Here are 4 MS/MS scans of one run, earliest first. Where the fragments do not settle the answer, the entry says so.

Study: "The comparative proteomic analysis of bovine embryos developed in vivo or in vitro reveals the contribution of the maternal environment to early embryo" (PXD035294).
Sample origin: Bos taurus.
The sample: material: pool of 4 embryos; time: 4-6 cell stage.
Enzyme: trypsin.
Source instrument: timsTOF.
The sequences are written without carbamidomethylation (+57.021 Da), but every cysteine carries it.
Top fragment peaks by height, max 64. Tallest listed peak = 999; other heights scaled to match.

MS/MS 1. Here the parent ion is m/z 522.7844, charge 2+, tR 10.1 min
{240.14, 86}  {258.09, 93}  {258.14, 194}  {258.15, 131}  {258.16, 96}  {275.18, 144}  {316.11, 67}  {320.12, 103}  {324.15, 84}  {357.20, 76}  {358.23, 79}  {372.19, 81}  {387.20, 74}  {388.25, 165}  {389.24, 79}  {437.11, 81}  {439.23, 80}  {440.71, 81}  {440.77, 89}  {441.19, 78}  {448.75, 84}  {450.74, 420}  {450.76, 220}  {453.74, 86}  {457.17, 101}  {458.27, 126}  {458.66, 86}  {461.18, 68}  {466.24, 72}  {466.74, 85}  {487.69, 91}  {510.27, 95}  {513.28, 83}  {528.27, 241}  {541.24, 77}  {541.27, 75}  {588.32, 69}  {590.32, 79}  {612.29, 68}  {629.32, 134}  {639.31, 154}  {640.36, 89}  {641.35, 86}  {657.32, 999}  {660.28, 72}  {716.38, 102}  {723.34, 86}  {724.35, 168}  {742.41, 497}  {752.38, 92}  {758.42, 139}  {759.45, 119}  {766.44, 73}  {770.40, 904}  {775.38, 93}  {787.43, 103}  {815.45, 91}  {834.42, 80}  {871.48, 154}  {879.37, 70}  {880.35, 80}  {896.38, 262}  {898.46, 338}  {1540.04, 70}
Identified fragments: 275.18: y2, 388.25: y3, 458.27: y7^2, 528.27: b4, 657.32: b5, 770.40: b6, 898.46: b7, 258.15: y2-NH3, 742.41: y6-NH3, 510.27: b4-H2O, 639.31: b5-H2O, 752.38: b6-H2O, 258.16: a2, 387.20: a3, 629.32: a5
First choice: ERELELQK
ID confidence: favoured

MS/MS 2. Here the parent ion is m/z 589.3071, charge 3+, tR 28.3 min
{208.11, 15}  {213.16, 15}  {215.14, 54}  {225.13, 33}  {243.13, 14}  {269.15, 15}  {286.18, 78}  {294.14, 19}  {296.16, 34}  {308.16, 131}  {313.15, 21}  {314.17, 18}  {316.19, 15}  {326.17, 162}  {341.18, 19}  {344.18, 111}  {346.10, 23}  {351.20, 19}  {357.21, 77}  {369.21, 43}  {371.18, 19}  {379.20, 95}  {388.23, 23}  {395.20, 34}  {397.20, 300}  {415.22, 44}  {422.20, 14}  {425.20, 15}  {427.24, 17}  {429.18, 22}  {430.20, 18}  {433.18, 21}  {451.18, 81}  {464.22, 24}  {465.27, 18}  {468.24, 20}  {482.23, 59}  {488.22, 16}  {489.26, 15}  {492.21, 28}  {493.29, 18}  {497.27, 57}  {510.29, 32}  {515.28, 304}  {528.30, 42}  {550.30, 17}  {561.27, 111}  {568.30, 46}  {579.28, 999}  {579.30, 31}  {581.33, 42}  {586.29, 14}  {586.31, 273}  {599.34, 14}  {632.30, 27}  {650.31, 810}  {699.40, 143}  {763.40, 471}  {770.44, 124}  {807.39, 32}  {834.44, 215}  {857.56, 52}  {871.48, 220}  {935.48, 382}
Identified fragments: no assignments
First choice: no peptide assigned
Part of the spectrum fits: EITALAPSTM(+15.99)K (2+, m/z 589.31): 243.13: b2, 344.18: b3, 395.20: y3, 415.22: b4, 482.23: y4, 579.28: y5, 599.34: b6, 650.31: y6, 763.40: y7, 834.44: y8

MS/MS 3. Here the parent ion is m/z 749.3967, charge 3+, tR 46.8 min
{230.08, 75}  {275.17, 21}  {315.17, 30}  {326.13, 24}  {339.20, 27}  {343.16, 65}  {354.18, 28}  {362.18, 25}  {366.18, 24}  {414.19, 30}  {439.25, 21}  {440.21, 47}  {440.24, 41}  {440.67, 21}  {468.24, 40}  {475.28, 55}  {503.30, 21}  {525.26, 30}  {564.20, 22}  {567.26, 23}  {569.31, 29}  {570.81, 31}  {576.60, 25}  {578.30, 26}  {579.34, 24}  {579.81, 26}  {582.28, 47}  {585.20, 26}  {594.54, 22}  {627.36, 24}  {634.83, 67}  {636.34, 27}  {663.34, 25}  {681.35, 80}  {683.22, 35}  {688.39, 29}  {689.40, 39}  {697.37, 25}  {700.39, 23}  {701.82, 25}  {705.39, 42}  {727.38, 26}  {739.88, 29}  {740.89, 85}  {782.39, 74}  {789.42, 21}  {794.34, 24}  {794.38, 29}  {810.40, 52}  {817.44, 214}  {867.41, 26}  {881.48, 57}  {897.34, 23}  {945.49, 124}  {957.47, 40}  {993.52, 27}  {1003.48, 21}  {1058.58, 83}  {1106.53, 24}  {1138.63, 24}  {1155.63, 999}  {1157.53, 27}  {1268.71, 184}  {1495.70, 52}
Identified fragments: no assignments
First choice: no peptide assigned
Part of the spectrum fits: DNLPLQENVTVQK (2+, m/z 749.40): 230.08: b2, 275.17: y2, 343.16: b3, 475.28: y4, 810.40: b7, 817.44: y7, 945.49: y8, 1155.63: y10

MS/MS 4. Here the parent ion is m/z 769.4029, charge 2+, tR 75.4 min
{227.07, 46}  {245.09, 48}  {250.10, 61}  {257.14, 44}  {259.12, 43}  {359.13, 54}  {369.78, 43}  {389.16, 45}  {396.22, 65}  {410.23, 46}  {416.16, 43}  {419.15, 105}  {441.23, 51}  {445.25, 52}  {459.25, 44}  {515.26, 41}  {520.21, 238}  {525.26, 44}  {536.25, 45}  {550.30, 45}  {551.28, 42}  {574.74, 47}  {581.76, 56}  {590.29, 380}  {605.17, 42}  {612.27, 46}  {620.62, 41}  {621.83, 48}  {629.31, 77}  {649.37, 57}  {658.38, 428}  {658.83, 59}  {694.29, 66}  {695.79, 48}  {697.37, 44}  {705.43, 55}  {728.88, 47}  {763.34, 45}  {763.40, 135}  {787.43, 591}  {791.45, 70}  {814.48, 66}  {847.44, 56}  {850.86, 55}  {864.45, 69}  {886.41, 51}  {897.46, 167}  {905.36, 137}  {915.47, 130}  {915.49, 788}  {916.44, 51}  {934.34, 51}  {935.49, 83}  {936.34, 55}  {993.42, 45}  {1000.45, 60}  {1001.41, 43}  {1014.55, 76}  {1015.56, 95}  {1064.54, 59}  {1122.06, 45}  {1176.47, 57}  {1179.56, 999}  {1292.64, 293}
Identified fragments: no assignments
First choice: no peptide assigned